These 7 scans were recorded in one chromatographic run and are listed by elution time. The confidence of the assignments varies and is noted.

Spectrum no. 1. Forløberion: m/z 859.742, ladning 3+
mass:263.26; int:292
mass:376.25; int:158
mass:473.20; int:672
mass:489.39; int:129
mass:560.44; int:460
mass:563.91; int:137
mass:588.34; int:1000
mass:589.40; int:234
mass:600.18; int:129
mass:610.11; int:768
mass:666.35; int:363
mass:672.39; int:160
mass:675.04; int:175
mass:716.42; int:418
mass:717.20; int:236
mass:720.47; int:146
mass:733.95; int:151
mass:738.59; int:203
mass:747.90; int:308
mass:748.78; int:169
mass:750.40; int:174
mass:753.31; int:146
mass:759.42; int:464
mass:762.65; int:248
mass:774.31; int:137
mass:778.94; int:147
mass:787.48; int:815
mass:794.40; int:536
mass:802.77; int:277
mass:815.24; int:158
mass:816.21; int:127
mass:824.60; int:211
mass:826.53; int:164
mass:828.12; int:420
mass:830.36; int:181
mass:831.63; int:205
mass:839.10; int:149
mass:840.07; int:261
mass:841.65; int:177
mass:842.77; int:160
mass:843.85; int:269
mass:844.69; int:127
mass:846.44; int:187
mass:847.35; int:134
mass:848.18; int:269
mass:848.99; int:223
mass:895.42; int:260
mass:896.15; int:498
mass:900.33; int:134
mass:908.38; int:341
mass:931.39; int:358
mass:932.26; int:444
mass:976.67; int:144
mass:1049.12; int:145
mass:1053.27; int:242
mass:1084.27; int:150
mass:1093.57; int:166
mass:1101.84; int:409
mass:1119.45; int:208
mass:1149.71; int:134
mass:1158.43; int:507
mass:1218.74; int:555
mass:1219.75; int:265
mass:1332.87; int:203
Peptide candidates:
#1 [TMT6plex]-LC[Carbamidomethyl]DQ[Deamidated]VSDAVLDAC[Carbamidomethyl]LAQDPNSR: 85%
Calculated mass: 2576.2050 Da
Matched intensity: 43%
Peaks accounted for:
mass:263.26; int:292; assignment:n/a
mass:376.25; int:158; assignment:y3
mass:473.20; int:672; assignment:y4
mass:489.39; int:129; assignment:n/a
mass:560.44; int:460; assignment:n/a
mass:563.91; int:137; assignment:n/a
mass:588.34; int:1000; assignment:y5
mass:589.40; int:234; assignment:y5 M+1
mass:600.18; int:129; assignment:n/a
mass:610.11; int:768; assignment:n/a
mass:666.35; int:363; assignment:b10²⁺
mass:672.39; int:160; assignment:n/a
mass:675.04; int:175; assignment:n/a
mass:716.42; int:418; assignment:y6
mass:717.20; int:236; assignment:n/a
mass:720.47; int:146; assignment:n/a
mass:733.95; int:151; assignment:n/a
mass:738.59; int:203; assignment:n/a
mass:747.90; int:308; assignment:n/a
mass:748.78; int:169; assignment:n/a
mass:750.40; int:174; assignment:b12-H2O²⁺
mass:753.31; int:146; assignment:n/a
mass:759.42; int:464; assignment:b12²⁺
mass:762.65; int:248; assignment:n/a
mass:774.31; int:137; assignment:n/a
mass:778.94; int:147; assignment:n/a
mass:787.48; int:815; assignment:y7
mass:794.40; int:536; assignment:n/a
mass:802.77; int:277; assignment:n/a
mass:815.24; int:158; assignment:n/a
mass:816.21; int:127; assignment:n/a
mass:824.60; int:211; assignment:n/a
mass:826.53; int:164; assignment:n/a
mass:828.12; int:420; assignment:n/a
mass:830.36; int:181; assignment:n/a
mass:831.63; int:205; assignment:n/a
mass:839.10; int:149; assignment:n/a
mass:840.07; int:261; assignment:n/a
mass:841.65; int:177; assignment:n/a
mass:842.77; int:160; assignment:n/a
mass:843.85; int:269; assignment:n/a
mass:844.69; int:127; assignment:n/a
mass:846.44; int:187; assignment:b5
mass:847.35; int:134; assignment:n/a
mass:848.18; int:269; assignment:n/a
mass:848.99; int:223; assignment:n/a
mass:895.42; int:260; assignment:n/a
mass:896.15; int:498; assignment:b14²⁺
mass:900.33; int:134; assignment:n/a
mass:908.38; int:341; assignment:n/a
mass:931.39; int:358; assignment:b15²⁺
mass:932.26; int:444; assignment:n/a
mass:976.67; int:144; assignment:n/a
mass:1049.12; int:145; assignment:n/a
mass:1053.27; int:242; assignment:b17²⁺
mass:1084.27; int:150; assignment:n/a
mass:1093.57; int:166; assignment:n/a
mass:1101.84; int:409; assignment:b18²⁺
mass:1119.45; int:208; assignment:b8
mass:1149.71; int:134; assignment:b19-H2O²⁺
mass:1158.43; int:507; assignment:b19²⁺
mass:1218.74; int:555; assignment:b9
mass:1219.75; int:265; assignment:b9 M+1
mass:1332.87; int:203; assignment:n/a

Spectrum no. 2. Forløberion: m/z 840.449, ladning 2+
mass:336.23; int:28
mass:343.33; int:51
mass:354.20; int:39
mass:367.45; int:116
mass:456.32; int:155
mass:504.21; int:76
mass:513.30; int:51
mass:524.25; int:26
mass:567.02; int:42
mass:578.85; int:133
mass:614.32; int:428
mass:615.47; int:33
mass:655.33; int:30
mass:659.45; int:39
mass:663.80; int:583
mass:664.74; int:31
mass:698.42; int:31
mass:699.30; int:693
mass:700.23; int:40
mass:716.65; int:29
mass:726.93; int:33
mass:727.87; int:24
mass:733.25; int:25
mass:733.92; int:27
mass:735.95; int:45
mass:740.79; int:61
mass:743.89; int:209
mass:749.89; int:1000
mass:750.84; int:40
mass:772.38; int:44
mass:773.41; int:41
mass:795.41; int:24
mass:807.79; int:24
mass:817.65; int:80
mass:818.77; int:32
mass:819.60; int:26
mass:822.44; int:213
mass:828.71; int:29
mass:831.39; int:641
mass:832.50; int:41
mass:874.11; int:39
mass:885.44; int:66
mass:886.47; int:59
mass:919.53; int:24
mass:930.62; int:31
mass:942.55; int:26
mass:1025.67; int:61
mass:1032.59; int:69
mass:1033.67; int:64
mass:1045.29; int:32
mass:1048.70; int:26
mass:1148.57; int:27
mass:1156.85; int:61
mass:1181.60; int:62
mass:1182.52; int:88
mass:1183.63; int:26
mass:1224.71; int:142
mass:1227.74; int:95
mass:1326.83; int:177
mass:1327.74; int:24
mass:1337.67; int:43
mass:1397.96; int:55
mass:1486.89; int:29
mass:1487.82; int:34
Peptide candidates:
#1 [TMT6plex]-LLPGGGATEMAVATY: 99%
Calculated mass: 1678.8803 Da
Matched intensity: 26%
Peaks accounted for:
mass:336.23; int:28; assignment:y3-H2O
mass:343.33; int:51; assignment:b1
mass:354.20; int:39; assignment:y3
mass:367.45; int:116; assignment:n/a
mass:456.32; int:155; assignment:b2
mass:504.21; int:76; assignment:n/a
mass:513.30; int:51; assignment:n/a
mass:524.25; int:26; assignment:y5
mass:567.02; int:42; assignment:n/a
mass:578.85; int:133; assignment:n/a
mass:614.32; int:428; assignment:n/a
mass:615.47; int:33; assignment:n/a
mass:655.33; int:30; assignment:y6
mass:659.45; int:39; assignment:n/a
mass:663.80; int:583; assignment:n/a
mass:664.74; int:31; assignment:n/a
mass:698.42; int:31; assignment:n/a
mass:699.30; int:693; assignment:n/a
mass:700.23; int:40; assignment:n/a
mass:716.65; int:29; assignment:n/a
mass:726.93; int:33; assignment:n/a
mass:727.87; int:24; assignment:n/a
mass:733.25; int:25; assignment:n/a
mass:733.92; int:27; assignment:n/a
mass:735.95; int:45; assignment:n/a
mass:740.79; int:61; assignment:n/a
mass:743.89; int:209; assignment:n/a
mass:749.89; int:1000; assignment:n/a
mass:750.84; int:40; assignment:n/a
mass:772.38; int:44; assignment:n/a
mass:773.41; int:41; assignment:n/a
mass:795.41; int:24; assignment:b7
mass:807.79; int:24; assignment:n/a
mass:817.65; int:80; assignment:n/a
mass:818.77; int:32; assignment:n/a
mass:819.60; int:26; assignment:n/a
mass:822.44; int:213; assignment:n/a
mass:828.71; int:29; assignment:n/a
mass:831.39; int:641; assignment:precursor-H2O²⁺
mass:832.50; int:41; assignment:n/a
mass:874.11; int:39; assignment:n/a
mass:885.44; int:66; assignment:y8
mass:886.47; int:59; assignment:n/a
mass:919.53; int:24; assignment:n/a
mass:930.62; int:31; assignment:n/a
mass:942.55; int:26; assignment:n/a
mass:1025.67; int:61; assignment:b9
mass:1032.59; int:69; assignment:n/a
mass:1033.67; int:64; assignment:n/a
mass:1045.29; int:32; assignment:n/a
mass:1048.70; int:26; assignment:n/a
mass:1148.57; int:27; assignment:n/a
mass:1156.85; int:61; assignment:b10
mass:1181.60; int:62; assignment:n/a
mass:1182.52; int:88; assignment:n/a
mass:1183.63; int:26; assignment:n/a
mass:1224.71; int:142; assignment:y13
mass:1227.74; int:95; assignment:b11
mass:1326.83; int:177; assignment:b12
mass:1327.74; int:24; assignment:b12 M+1
mass:1337.67; int:43; assignment:y14
mass:1397.96; int:55; assignment:b13
mass:1486.89; int:29; assignment:n/a
mass:1487.82; int:34; assignment:n/a

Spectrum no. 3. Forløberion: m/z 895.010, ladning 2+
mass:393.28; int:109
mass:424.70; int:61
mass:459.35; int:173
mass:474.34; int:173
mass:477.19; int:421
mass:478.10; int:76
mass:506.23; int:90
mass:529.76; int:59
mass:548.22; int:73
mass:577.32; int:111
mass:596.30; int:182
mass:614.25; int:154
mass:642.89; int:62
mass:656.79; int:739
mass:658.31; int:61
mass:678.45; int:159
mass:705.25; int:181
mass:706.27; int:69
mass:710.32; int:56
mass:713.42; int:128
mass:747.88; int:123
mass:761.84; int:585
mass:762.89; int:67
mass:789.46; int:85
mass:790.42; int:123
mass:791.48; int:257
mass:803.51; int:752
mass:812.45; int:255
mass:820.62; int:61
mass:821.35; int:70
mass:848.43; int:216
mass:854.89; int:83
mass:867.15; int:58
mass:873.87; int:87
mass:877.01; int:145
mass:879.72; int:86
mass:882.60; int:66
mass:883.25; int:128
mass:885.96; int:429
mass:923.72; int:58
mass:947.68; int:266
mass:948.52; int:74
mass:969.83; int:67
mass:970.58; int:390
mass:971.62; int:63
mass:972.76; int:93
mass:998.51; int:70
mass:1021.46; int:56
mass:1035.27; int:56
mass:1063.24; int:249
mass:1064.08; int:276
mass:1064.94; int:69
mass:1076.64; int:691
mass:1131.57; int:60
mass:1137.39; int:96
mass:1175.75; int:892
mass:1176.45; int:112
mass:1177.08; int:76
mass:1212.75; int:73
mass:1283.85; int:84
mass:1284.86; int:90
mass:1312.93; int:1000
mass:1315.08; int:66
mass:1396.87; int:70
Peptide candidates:
#1 [TMT6plex]-YIATLGVEVHPLTF: 99%
Calculated mass: 1788.0025 Da
Matched intensity: 62%
Peaks accounted for:
mass:393.28; int:109; assignment:b1
mass:424.70; int:61; assignment:n/a
mass:459.35; int:173; assignment:y4-H2O
mass:474.34; int:173; assignment:n/a
mass:477.19; int:421; assignment:y4
mass:478.10; int:76; assignment:y4 M+1
mass:506.23; int:90; assignment:b2
mass:529.76; int:59; assignment:n/a
mass:548.22; int:73; assignment:n/a
mass:577.32; int:111; assignment:b3
mass:596.30; int:182; assignment:y5-H2O
mass:614.25; int:154; assignment:y5
mass:642.89; int:62; assignment:n/a
mass:656.79; int:739; assignment:b10²⁺
mass:658.31; int:61; assignment:n/a
mass:678.45; int:159; assignment:b4
mass:705.25; int:181; assignment:n/a
mass:706.27; int:69; assignment:n/a
mass:710.32; int:56; assignment:n/a
mass:713.42; int:128; assignment:y6
mass:747.88; int:123; assignment:n/a
mass:761.84; int:585; assignment:b12²⁺
mass:762.89; int:67; assignment:n/a
mass:789.46; int:85; assignment:n/a
mass:790.42; int:123; assignment:n/a
mass:791.48; int:257; assignment:b5
mass:803.51; int:752; assignment:n/a
mass:812.45; int:255; assignment:b13²⁺
mass:820.62; int:61; assignment:a6
mass:821.35; int:70; assignment:n/a
mass:848.43; int:216; assignment:b6
mass:854.89; int:83; assignment:n/a
mass:867.15; int:58; assignment:n/a
mass:873.87; int:87; assignment:n/a
mass:877.01; int:145; assignment:n/a
mass:879.72; int:86; assignment:n/a
mass:882.60; int:66; assignment:n/a
mass:883.25; int:128; assignment:n/a
mass:885.96; int:429; assignment:precursor-H2O²⁺
mass:923.72; int:58; assignment:n/a
mass:947.68; int:266; assignment:b7
mass:948.52; int:74; assignment:b7 M+1
mass:969.83; int:67; assignment:n/a
mass:970.58; int:390; assignment:n/a
mass:971.62; int:63; assignment:n/a
mass:972.76; int:93; assignment:n/a
mass:998.51; int:70; assignment:y9
mass:1021.46; int:56; assignment:n/a
mass:1035.27; int:56; assignment:n/a
mass:1063.24; int:249; assignment:n/a
mass:1064.08; int:276; assignment:n/a
mass:1064.94; int:69; assignment:n/a
mass:1076.64; int:691; assignment:b8
mass:1131.57; int:60; assignment:n/a
mass:1137.39; int:96; assignment:n/a
mass:1175.75; int:892; assignment:b9
mass:1176.45; int:112; assignment:n/a
mass:1177.08; int:76; assignment:n/a
mass:1212.75; int:73; assignment:y11
mass:1283.85; int:84; assignment:y12
mass:1284.86; int:90; assignment:n/a
mass:1312.93; int:1000; assignment:b10
mass:1315.08; int:66; assignment:n/a
mass:1396.87; int:70; assignment:y13

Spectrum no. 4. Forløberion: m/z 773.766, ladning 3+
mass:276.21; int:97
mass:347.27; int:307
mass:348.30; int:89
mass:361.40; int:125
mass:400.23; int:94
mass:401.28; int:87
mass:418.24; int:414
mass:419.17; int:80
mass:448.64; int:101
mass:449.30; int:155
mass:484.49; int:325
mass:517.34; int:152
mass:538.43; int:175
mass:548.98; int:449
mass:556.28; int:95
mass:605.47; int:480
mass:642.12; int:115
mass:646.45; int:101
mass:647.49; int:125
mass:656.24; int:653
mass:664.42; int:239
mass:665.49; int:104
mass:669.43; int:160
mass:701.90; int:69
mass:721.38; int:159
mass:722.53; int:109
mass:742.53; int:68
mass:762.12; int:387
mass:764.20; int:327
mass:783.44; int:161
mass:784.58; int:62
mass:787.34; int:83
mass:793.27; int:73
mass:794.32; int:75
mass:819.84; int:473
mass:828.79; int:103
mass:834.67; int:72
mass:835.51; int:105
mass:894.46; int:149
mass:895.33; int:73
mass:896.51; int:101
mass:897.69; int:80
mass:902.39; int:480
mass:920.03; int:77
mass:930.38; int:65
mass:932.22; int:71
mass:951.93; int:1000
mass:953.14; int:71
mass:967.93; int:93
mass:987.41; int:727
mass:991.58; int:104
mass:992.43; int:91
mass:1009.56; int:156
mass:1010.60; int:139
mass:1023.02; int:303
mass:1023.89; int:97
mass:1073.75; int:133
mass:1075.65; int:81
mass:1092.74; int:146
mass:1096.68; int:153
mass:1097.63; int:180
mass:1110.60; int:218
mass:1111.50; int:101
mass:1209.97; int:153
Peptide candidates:
#1 [TMT6plex]-NVLINLAEITDTQ[Deamidated]FVAATR: 98%
Calculated mass: 2318.2685 Da
Matched intensity: 65%
Peaks accounted for:
mass:276.21; int:97; assignment:y2
mass:347.27; int:307; assignment:y3
mass:348.30; int:89; assignment:n/a
mass:361.40; int:125; assignment:n/a
mass:400.23; int:94; assignment:y4-H2O
mass:401.28; int:87; assignment:n/a
mass:418.24; int:414; assignment:y4
mass:419.17; int:80; assignment:y4 M+1
mass:448.64; int:101; assignment:n/a
mass:449.30; int:155; assignment:n/a
mass:484.49; int:325; assignment:b7²⁺
mass:517.34; int:152; assignment:y5
mass:538.43; int:175; assignment:b3-H2O
mass:548.98; int:449; assignment:b8²⁺
mass:556.28; int:95; assignment:n/a
mass:605.47; int:480; assignment:b9²⁺
mass:642.12; int:115; assignment:n/a
mass:646.45; int:101; assignment:n/a
mass:647.49; int:125; assignment:n/a
mass:656.24; int:653; assignment:b10²⁺
mass:664.42; int:239; assignment:y6
mass:665.49; int:104; assignment:y6 M+1
mass:669.43; int:160; assignment:b4
mass:701.90; int:69; assignment:n/a
mass:721.38; int:159; assignment:n/a
mass:722.53; int:109; assignment:n/a
mass:742.53; int:68; assignment:n/a
mass:762.12; int:387; assignment:n/a
mass:764.20; int:327; assignment:b12²⁺
mass:783.44; int:161; assignment:b5
mass:784.58; int:62; assignment:b5 M+1
mass:787.34; int:83; assignment:n/a
mass:793.27; int:73; assignment:n/a
mass:794.32; int:75; assignment:n/a
mass:819.84; int:473; assignment:n/a
mass:828.79; int:103; assignment:b13²⁺
mass:834.67; int:72; assignment:n/a
mass:835.51; int:105; assignment:n/a
mass:894.46; int:149; assignment:y8
mass:895.33; int:73; assignment:y8 M+1
mass:896.51; int:101; assignment:b6
mass:897.69; int:80; assignment:n/a
mass:902.39; int:480; assignment:b14²⁺
mass:920.03; int:77; assignment:n/a
mass:930.38; int:65; assignment:n/a
mass:932.22; int:71; assignment:n/a
mass:951.93; int:1000; assignment:b15²⁺
mass:953.14; int:71; assignment:n/a
mass:967.93; int:93; assignment:n/a
mass:987.41; int:727; assignment:b16²⁺
mass:991.58; int:104; assignment:n/a
mass:992.43; int:91; assignment:n/a
mass:1009.56; int:156; assignment:y9
mass:1010.60; int:139; assignment:n/a
mass:1023.02; int:303; assignment:b17²⁺
mass:1023.89; int:97; assignment:n/a
mass:1073.75; int:133; assignment:n/a
mass:1075.65; int:81; assignment:n/a
mass:1092.74; int:146; assignment:n/a
mass:1096.68; int:153; assignment:b8
mass:1097.63; int:180; assignment:n/a
mass:1110.60; int:218; assignment:y10
mass:1111.50; int:101; assignment:y10 M+1
mass:1209.97; int:153; assignment:n/a

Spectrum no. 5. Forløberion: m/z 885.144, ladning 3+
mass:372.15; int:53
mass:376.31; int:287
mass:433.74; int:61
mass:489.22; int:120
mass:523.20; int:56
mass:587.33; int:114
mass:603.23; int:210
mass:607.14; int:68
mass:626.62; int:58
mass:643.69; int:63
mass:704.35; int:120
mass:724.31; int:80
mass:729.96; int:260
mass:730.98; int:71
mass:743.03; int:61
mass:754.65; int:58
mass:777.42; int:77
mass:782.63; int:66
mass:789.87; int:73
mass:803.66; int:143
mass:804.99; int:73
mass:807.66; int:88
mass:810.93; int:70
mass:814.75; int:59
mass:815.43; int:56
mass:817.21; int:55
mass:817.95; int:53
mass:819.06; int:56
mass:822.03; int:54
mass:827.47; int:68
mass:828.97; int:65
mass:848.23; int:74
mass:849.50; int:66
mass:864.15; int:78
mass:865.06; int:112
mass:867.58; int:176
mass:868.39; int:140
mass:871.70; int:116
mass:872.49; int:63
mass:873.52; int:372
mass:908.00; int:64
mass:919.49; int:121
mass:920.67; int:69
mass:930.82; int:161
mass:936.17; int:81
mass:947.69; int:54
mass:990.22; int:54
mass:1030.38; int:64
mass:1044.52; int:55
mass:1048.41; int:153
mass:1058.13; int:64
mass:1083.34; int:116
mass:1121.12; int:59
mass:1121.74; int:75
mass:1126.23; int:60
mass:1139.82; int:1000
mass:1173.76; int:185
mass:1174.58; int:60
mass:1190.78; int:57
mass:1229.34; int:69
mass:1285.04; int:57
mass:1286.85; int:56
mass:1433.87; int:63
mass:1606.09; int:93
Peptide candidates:
#1 [TMT6plex]-TMLELLNQ[Deamidated]LDGFESTQNIK[TMT6plex]: 55%
#2 [TMT6plex]-TMLELLN[Deamidated]QLDGFESTQNIK[TMT6plex]: 45%
Peaks accounted for for the first candidate:
mass:372.15; int:53; assignment:n/a
mass:376.31; int:287; assignment:y1
mass:433.74; int:61; assignment:n/a
mass:489.22; int:120; assignment:y2
mass:523.20; int:56; assignment:n/a
mass:587.33; int:114; assignment:b8²⁺
mass:603.23; int:210; assignment:y3
mass:607.14; int:68; assignment:n/a
mass:626.62; int:58; assignment:n/a
mass:643.69; int:63; assignment:n/a
mass:704.35; int:120; assignment:b4
mass:724.31; int:80; assignment:n/a
mass:729.96; int:260; assignment:b11²⁺
mass:730.98; int:71; assignment:n/a
mass:743.03; int:61; assignment:n/a
mass:754.65; int:58; assignment:n/a
mass:777.42; int:77; assignment:n/a
mass:782.63; int:66; assignment:n/a
mass:789.87; int:73; assignment:n/a
mass:803.66; int:143; assignment:b12²⁺
mass:804.99; int:73; assignment:n/a
mass:807.66; int:88; assignment:n/a
mass:810.93; int:70; assignment:n/a
mass:814.75; int:59; assignment:n/a
mass:815.43; int:56; assignment:y5-NH3
mass:817.21; int:55; assignment:n/a
mass:817.95; int:53; assignment:n/a
mass:819.06; int:56; assignment:n/a
mass:822.03; int:54; assignment:n/a
mass:827.47; int:68; assignment:n/a
mass:828.97; int:65; assignment:n/a
mass:848.23; int:74; assignment:n/a
mass:849.50; int:66; assignment:n/a
mass:864.15; int:78; assignment:n/a
mass:865.06; int:112; assignment:n/a
mass:867.58; int:176; assignment:n/a
mass:868.39; int:140; assignment:n/a
mass:871.70; int:116; assignment:n/a
mass:872.49; int:63; assignment:n/a
mass:873.52; int:372; assignment:n/a
mass:908.00; int:64; assignment:n/a
mass:919.49; int:121; assignment:y6
mass:920.67; int:69; assignment:y6 M+1
mass:930.82; int:161; assignment:n/a
mass:936.17; int:81; assignment:n/a
mass:947.69; int:54; assignment:n/a
mass:990.22; int:54; assignment:n/a
mass:1030.38; int:64; assignment:n/a
mass:1044.52; int:55; assignment:b7
mass:1048.41; int:153; assignment:y7
mass:1058.13; int:64; assignment:n/a
mass:1083.34; int:116; assignment:b17²⁺
mass:1121.12; int:59; assignment:n/a
mass:1121.74; int:75; assignment:n/a
mass:1126.23; int:60; assignment:n/a
mass:1139.82; int:1000; assignment:b18²⁺
mass:1173.76; int:185; assignment:b8
mass:1174.58; int:60; assignment:b8 M+1
mass:1190.78; int:57; assignment:n/a
mass:1229.34; int:69; assignment:n/a
mass:1285.04; int:57; assignment:n/a
mass:1286.85; int:56; assignment:b9
mass:1433.87; int:63; assignment:n/a
mass:1606.09; int:93; assignment:n/a

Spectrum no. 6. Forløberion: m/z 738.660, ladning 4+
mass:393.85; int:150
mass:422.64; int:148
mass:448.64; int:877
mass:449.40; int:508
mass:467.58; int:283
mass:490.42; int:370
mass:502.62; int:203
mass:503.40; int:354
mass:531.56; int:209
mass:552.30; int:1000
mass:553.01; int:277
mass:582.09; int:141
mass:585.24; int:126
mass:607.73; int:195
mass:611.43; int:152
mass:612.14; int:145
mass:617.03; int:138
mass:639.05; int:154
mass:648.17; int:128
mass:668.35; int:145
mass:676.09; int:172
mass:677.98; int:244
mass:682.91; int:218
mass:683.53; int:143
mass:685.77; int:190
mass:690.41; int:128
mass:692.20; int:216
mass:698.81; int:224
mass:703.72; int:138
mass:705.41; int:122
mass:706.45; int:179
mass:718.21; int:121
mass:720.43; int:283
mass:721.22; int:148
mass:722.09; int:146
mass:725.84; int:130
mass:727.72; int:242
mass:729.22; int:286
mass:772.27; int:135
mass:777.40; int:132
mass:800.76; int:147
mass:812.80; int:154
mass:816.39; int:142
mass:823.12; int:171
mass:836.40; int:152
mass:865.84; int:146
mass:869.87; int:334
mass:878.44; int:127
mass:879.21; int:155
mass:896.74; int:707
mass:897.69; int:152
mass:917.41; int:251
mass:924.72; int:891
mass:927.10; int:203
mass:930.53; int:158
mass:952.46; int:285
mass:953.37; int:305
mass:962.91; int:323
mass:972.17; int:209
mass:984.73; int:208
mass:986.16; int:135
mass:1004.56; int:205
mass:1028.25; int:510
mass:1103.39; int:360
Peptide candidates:
#1 [TMT6plex]-AFADALDAVPVALAENSGLPPIETLAR at M+1: 60%
Peaks accounted for:
mass:393.85; int:150; assignment:n/a
mass:422.64; int:148; assignment:n/a
mass:448.64; int:877; assignment:b2
mass:449.40; int:508; assignment:n/a
mass:467.58; int:283; assignment:n/a
mass:490.42; int:370; assignment:n/a
mass:502.62; int:203; assignment:n/a
mass:503.40; int:354; assignment:n/a
mass:531.56; int:209; assignment:n/a
mass:552.30; int:1000; assignment:n/a
mass:553.01; int:277; assignment:n/a
mass:582.09; int:141; assignment:n/a
mass:585.24; int:126; assignment:n/a
mass:607.73; int:195; assignment:n/a
mass:611.43; int:152; assignment:n/a
mass:612.14; int:145; assignment:n/a
mass:617.03; int:138; assignment:n/a
mass:639.05; int:154; assignment:n/a
mass:648.17; int:128; assignment:n/a
mass:668.35; int:145; assignment:n/a
mass:676.09; int:172; assignment:n/a
mass:677.98; int:244; assignment:n/a
mass:682.91; int:218; assignment:n/a
mass:683.53; int:143; assignment:n/a
mass:685.77; int:190; assignment:n/a
mass:690.41; int:128; assignment:n/a
mass:692.20; int:216; assignment:n/a
mass:698.81; int:224; assignment:n/a
mass:703.72; int:138; assignment:n/a
mass:705.41; int:122; assignment:b5
mass:706.45; int:179; assignment:n/a
mass:718.21; int:121; assignment:n/a
mass:720.43; int:283; assignment:n/a
mass:721.22; int:148; assignment:n/a
mass:722.09; int:146; assignment:n/a
mass:725.84; int:130; assignment:n/a
mass:727.72; int:242; assignment:n/a
mass:729.22; int:286; assignment:n/a
mass:772.27; int:135; assignment:n/a
mass:777.40; int:132; assignment:n/a
mass:800.76; int:147; assignment:n/a
mass:812.80; int:154; assignment:n/a
mass:816.39; int:142; assignment:n/a
mass:823.12; int:171; assignment:n/a
mass:836.40; int:152; assignment:n/a
mass:865.84; int:146; assignment:n/a
mass:869.87; int:334; assignment:n/a
mass:878.44; int:127; assignment:n/a
mass:879.21; int:155; assignment:n/a
mass:896.74; int:707; assignment:y8
mass:897.69; int:152; assignment:y8 M+1
mass:917.41; int:251; assignment:n/a
mass:924.72; int:891; assignment:y18²⁺
mass:927.10; int:203; assignment:n/a
mass:930.53; int:158; assignment:n/a
mass:952.46; int:285; assignment:n/a
mass:953.37; int:305; assignment:n/a
mass:962.91; int:323; assignment:b18-H2O²⁺
mass:972.17; int:209; assignment:n/a
mass:984.73; int:208; assignment:n/a
mass:986.16; int:135; assignment:n/a
mass:1004.56; int:205; assignment:b8
mass:1028.25; int:510; assignment:b19²⁺
mass:1103.39; int:360; assignment:n/a

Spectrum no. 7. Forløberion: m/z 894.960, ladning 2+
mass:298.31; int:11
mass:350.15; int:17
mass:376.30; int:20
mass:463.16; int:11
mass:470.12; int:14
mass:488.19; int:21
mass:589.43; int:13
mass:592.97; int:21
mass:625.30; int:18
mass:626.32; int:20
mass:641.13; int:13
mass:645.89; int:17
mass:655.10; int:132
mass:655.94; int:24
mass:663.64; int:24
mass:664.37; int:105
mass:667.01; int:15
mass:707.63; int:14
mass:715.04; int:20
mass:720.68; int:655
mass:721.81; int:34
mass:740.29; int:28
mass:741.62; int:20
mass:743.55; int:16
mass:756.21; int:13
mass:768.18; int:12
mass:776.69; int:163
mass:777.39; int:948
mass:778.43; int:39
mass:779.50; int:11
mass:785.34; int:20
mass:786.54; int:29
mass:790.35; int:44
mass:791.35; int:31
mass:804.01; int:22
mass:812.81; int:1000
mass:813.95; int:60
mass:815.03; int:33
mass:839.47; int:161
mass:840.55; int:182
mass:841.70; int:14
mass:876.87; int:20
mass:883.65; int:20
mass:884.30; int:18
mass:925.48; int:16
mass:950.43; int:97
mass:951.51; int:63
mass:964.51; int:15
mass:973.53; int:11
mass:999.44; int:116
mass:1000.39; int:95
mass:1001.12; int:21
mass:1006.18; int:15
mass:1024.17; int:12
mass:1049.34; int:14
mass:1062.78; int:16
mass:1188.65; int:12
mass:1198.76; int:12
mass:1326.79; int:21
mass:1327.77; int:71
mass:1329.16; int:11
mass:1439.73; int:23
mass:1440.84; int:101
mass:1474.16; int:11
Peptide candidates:
#1 [TMT6plex]-DFTFVC[Carbamidomethyl]PTEIIAF: 80%
Peaks accounted for:
mass:298.31; int:11; assignment:n/a
mass:350.15; int:17; assignment:y3
mass:376.30; int:20; assignment:n/a
mass:463.16; int:11; assignment:n/a
mass:470.12; int:14; assignment:n/a
mass:488.19; int:21; assignment:n/a
mass:589.43; int:13; assignment:n/a
mass:592.97; int:21; assignment:n/a
mass:625.30; int:18; assignment:n/a
mass:626.32; int:20; assignment:n/a
mass:641.13; int:13; assignment:n/a
mass:645.89; int:17; assignment:n/a
mass:655.10; int:132; assignment:n/a
mass:655.94; int:24; assignment:n/a
mass:663.64; int:24; assignment:n/a
mass:664.37; int:105; assignment:n/a
mass:667.01; int:15; assignment:n/a
mass:707.63; int:14; assignment:n/a
mass:715.04; int:20; assignment:n/a
mass:720.68; int:655; assignment:n/a
mass:721.81; int:34; assignment:n/a
mass:740.29; int:28; assignment:b4
mass:741.62; int:20; assignment:n/a
mass:743.55; int:16; assignment:n/a
mass:756.21; int:13; assignment:n/a
mass:768.18; int:12; assignment:n/a
mass:776.69; int:163; assignment:n/a
mass:777.39; int:948; assignment:n/a
mass:778.43; int:39; assignment:n/a
mass:779.50; int:11; assignment:n/a
mass:785.34; int:20; assignment:n/a
mass:786.54; int:29; assignment:n/a
mass:790.35; int:44; assignment:y7
mass:791.35; int:31; assignment:n/a
mass:804.01; int:22; assignment:n/a
mass:812.81; int:1000; assignment:n/a
mass:813.95; int:60; assignment:n/a
mass:815.03; int:33; assignment:n/a
mass:839.47; int:161; assignment:b5
mass:840.55; int:182; assignment:n/a
mass:841.70; int:14; assignment:n/a
mass:876.87; int:20; assignment:n/a
mass:883.65; int:20; assignment:n/a
mass:884.30; int:18; assignment:n/a
mass:925.48; int:16; assignment:n/a
mass:950.43; int:97; assignment:y8
mass:951.51; int:63; assignment:y8 M+1
mass:964.51; int:15; assignment:n/a
mass:973.53; int:11; assignment:n/a
mass:999.44; int:116; assignment:b6
mass:1000.39; int:95; assignment:n/a
mass:1001.12; int:21; assignment:n/a
mass:1006.18; int:15; assignment:n/a
mass:1024.17; int:12; assignment:n/a
mass:1049.34; int:14; assignment:n/a
mass:1062.78; int:16; assignment:n/a
mass:1188.65; int:12; assignment:n/a
mass:1198.76; int:12; assignment:n/a
mass:1326.79; int:21; assignment:b9
mass:1327.77; int:71; assignment:n/a
mass:1329.16; int:11; assignment:n/a
mass:1439.73; int:23; assignment:b10
mass:1440.84; int:101; assignment:n/a
mass:1474.16; int:11; assignment:n/a

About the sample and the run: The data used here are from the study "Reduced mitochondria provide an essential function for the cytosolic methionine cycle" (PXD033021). Material from Paratrimastix pyriformis was analysed. Recorded for this sample: material: cells; tmt channels: differential centrifugation subcellular fractions (LOPIT). Proteolysis was carried out with trypsin. Instrument: Orbitrap Fusion; fragmentation: CID. Fragments were measured at unit resolution, so match them within 0.5 m/z.